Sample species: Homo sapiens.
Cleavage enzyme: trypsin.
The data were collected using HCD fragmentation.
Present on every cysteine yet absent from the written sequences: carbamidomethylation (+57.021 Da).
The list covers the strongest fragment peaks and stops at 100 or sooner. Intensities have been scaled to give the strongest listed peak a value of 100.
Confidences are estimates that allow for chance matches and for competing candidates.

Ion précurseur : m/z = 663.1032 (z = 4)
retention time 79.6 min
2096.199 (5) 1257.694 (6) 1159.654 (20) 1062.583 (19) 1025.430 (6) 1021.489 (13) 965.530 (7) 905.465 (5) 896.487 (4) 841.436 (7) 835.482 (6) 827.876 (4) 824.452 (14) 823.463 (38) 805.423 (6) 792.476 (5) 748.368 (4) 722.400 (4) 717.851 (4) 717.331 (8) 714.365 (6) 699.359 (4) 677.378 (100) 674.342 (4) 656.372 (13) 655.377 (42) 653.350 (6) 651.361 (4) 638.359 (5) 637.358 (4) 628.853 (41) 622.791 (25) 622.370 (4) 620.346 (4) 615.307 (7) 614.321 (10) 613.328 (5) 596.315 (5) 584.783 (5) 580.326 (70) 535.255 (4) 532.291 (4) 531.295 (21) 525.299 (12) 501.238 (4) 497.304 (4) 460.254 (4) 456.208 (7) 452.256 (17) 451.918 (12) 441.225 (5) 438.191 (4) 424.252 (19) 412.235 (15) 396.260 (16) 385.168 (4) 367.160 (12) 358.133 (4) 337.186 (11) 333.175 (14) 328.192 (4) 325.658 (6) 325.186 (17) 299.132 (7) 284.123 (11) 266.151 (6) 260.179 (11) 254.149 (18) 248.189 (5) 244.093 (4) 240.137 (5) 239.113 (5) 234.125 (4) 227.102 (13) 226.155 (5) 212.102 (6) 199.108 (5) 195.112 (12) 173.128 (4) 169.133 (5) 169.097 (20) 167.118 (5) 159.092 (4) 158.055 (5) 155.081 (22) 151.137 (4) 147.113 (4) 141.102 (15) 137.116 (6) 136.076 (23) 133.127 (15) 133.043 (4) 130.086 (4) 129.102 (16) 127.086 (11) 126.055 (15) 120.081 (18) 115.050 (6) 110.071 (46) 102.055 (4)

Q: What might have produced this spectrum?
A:
1. GPVAVTGASTPEGTAPPPPAAPAPPKGEK - confident

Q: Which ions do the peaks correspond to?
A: 102.055 = immonium E, 127.086 = a2, 129.102 = y1-H2O, 130.086 = y1-NH3, 141.102 = internal AP-CO, 147.113 = y1, 155.081 = b2, 167.118 = internal PP-CO, 169.097 = internal AP, 195.112 = internal PP, 199.108 = internal TP, 226.155 = a3, 227.102 = internal PE, 254.149 = b3, 284.123 = internal PEG, 325.186 = b4, 328.192 = y6++, 333.175 = y3, 337.186 = internal PPAA, 385.168 = internal TPEG, 396.260 = a5, 412.235 = y8++, 424.252 = b5, 451.918 = y14+++, 452.256 = y14+++ 13C, 456.208 = internal PEGTA, 460.254 = internal PPPPA, 497.304 = a6, 525.299 = b6, 580.326 = y12++, 620.346 = y13-NH3++, 628.853 = y13++, 637.358 = y6-H2O, 638.359 = y6-NH3, 653.350 = b8, 655.377 = y6, 677.378 = y14++, 823.463 = y8, 841.436 = b10, 965.530 = y10, 1062.583 = y11, 1159.654 = y12

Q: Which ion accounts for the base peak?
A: What appears at m/z 677.378 is y14++, namely the last 14 residues (PPPPAAPAPPKGEK), charge 2+.

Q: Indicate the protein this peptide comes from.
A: Nonsense-mediated mRNA decay factor SMG9 (SMG9, Q9H0W8), residues 109 to 137.

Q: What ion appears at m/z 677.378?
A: The peak at m/z 677.378 belongs to y14++, i.e. the last 14 residues (PPPPAAPAPPKGEK), charge 2+.

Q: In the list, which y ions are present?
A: y1, y3, y6, y8, y10, y11, y12, y13 and y14.